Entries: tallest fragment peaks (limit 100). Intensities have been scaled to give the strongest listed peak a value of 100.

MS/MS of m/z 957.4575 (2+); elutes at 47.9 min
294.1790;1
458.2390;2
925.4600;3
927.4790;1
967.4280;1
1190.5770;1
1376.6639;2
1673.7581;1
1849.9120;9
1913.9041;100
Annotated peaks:
mz,ion
294.18,y2+ +FK
967.43,y8+
1190.58,b10+
1376.66,b12+ +SV
925.46,parent-CH4SO++
1913.90,parent+
Plausible peptides:
  LQSELKTM[Oxidation]QDSVEDFK	0.90
Modified residues: oxidation on M8 | Mass error: -4.4 ppm | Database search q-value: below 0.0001 | Taxon: Homo sapiens | Observed mass: 1912.900 Da | Order not fixed by the main ion series: L1-M8, Q9-D10, S11-V12, E13-D14, F15-K16

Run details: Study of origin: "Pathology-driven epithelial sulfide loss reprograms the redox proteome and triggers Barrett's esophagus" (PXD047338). Biological source: Homo sapiens. Experimental condition: material: esophageal biopsy. The proteins were cleaved with trypsin. The data come from timsTOF Pro 2.